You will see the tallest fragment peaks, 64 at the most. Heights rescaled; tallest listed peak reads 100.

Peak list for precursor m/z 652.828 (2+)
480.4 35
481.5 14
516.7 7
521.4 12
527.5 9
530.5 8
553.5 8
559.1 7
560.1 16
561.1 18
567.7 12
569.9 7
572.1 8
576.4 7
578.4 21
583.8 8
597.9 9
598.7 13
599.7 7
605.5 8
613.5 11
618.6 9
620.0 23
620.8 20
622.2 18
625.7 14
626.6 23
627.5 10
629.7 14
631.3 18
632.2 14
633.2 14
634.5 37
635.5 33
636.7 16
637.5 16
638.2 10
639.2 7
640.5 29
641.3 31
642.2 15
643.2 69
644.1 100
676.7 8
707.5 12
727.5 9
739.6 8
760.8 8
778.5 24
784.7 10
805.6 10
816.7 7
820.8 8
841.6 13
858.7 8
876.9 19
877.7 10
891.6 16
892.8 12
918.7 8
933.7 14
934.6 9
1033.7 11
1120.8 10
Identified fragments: 521.4 is y5, 578.4 is y6, 707.5 is y7, 778.5 is y8, 891.6 is y9, 1033.7 is y11, 527.5 is b6, 727.5 is b8, 784.7 is b9, 841.6 is b10, 644.1 is precursor-H2O(2+), 892.8 is y9 iso1
Putative IDs:
1. VTAAAIAEGGSSDR: secure
Mods: none; Calculated monoisotopic mass: 1303.6368 Da; Intensity explained: 24%; Cleavages seen: 7 of 13; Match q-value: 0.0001; Precursor neutral mass: 1303.641 Da; Order taken from the database: V1-A3, S11-R14

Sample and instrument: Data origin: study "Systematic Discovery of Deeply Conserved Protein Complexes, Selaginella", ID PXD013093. Origin (species): Selaginella moellendorffii. Sample conditions: run type: fraction series; material: green tissue; extract: native protein extract, size exclusion chromatography; fraction: SEC fraction 20. Peptides were generated by digestion with trypsin. Instrument for these spectra: Orbitrap Fusion Lumos. Fragment tolerance: 0.5 m/z.